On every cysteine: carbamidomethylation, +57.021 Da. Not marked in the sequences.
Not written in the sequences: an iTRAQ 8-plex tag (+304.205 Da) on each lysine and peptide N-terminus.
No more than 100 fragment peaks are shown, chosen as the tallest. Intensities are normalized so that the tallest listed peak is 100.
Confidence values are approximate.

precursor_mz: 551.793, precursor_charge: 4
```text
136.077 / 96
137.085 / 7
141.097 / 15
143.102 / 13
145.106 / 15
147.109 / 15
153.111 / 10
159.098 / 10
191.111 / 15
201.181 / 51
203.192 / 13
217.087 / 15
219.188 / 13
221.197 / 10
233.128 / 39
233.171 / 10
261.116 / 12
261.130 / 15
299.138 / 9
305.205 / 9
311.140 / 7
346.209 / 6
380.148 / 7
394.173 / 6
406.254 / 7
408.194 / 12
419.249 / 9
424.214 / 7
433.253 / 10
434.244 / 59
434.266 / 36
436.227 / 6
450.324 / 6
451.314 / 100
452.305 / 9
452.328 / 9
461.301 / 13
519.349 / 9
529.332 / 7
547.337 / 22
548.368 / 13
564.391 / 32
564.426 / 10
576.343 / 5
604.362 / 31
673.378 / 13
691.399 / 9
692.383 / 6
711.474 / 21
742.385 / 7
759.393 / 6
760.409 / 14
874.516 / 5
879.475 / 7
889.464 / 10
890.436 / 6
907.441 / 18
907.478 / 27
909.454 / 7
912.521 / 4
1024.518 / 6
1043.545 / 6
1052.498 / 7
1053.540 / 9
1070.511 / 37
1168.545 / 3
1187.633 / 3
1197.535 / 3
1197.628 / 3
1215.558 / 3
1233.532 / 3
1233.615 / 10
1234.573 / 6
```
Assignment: ELGSSEYYPYFIK
ID confidence: very strong, 99%
Mods: only the fixed ones
Calculated mass: 2203.1662 Da
Matched intensity: 40%
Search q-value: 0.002
Neutral mass: 2203.143 Da
Order taken from the database: E1-L2, S5-E6, P9-Y10, F11-I12
Annotation: 451.314 [y1], 136.077 [immonium Y], 1070.511 [b7], 604.362 [b3], 907.478 [b6], 547.337 [b2], 711.474 [y3], 760.409 [b5-H2O], 673.378 [b4-H2O], 408.194 [PYF internal], 889.464 [b6-H2O], 1233.615 [b8], 691.399 [b4], 519.349 [a2], 380.148 [SEY internal], 529.332 [b2-H2O], 406.254 [a1], 879.475 [a6]

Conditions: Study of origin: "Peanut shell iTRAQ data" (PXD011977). Organism(s): Arachis hypogaea. The sample: run type: fraction series; material: shell; extract: high-pH reversed-phase peptide fraction; itraq channels: mixed treatment conditions. Protein cleavage by trypsin. Instrument | TripleTOF 5600.